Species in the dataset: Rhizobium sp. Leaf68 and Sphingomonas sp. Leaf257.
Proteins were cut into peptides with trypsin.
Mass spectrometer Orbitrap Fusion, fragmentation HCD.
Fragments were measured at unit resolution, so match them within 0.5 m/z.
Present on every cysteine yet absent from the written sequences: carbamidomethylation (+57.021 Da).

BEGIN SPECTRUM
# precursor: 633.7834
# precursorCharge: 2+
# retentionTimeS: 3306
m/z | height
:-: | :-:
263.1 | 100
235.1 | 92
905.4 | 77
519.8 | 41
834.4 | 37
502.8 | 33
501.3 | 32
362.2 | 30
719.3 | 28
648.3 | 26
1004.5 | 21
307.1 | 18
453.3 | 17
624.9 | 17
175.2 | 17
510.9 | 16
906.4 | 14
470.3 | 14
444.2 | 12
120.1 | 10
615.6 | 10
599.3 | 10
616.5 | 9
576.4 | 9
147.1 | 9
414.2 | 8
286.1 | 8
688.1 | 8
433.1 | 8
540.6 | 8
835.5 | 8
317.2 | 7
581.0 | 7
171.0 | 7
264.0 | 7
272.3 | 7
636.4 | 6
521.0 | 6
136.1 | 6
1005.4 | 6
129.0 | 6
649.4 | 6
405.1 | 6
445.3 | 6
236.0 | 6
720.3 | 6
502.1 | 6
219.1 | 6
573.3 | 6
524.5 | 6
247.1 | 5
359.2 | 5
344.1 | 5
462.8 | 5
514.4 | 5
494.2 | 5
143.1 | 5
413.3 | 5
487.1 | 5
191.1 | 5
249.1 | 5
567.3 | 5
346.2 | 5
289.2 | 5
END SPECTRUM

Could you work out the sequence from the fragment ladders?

In neutral form, the 2+ precursor at m/z 633.7834 has a mass of 1265.552 Da.

y series | from C-terminus | start H2O + H+ (19.018):
y1 147.1: +128.1 = K/Q
y2 307.1: +160.0 = C(+57.02)
y3 444.2: +137.1 = H
y4 501.3: +57.1 = G
y5 648.3: +147.0 = F
y6 719.3: +71.0 = A
y7 834.4: +115.1 = D
y8 905.4: +71.0 = A
y9 1004.5: +99.1 = V
Taking the last y ion from MH+ leaves 262.1 = a gap consistent with D + F, or D + M(+15.99), or M + M, or V + Y

b ladder from the N-terminus, baseline proton = 1.007:
b2 263.1: +262.1 = a gap consistent with D + F, or D + M(+15.99), or M + M, or V + Y
b3 362.2: +99.1 = V
b4 433.1: +70.9 = A

What the steps support is <262.1>VADAFGHC(K/Q); they leave the rest open.

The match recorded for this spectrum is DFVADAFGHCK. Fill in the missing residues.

262.1 Da is DF, whose residues add up to 262.095.
Calculated mass 1265.550 Da; observed 1265.552 Da.

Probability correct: 99%
Peak identities:
* 147.1 = y1
* 307.1 = y2
* 444.2 = y3
* 501.3 = y4
* 648.3 = y5
* 719.3 = y6
* 834.4 = y7
* 905.4 = y8
* 453.3 = y8^2
* 1004.5 = y9
* 502.8 = y9^2
* 576.4 = y10^2
* 263.1 = b2
* 362.2 = b3
* 433.1 = b4
* 129.0 = y1-H2O
* 289.2 = y2-H2O
* 344.1 = b3-H2O
* 235.1 = a2
* 624.9 = precursor-H2O^2
* 120.1 = imm. F
* 502.1 = y4 M+1
* 649.4 = y5 M+1
* 720.3 = y6 M+1
* 835.5 = y7 M+1
* 906.4 = y8 M+1
* 1005.4 = y9 M+1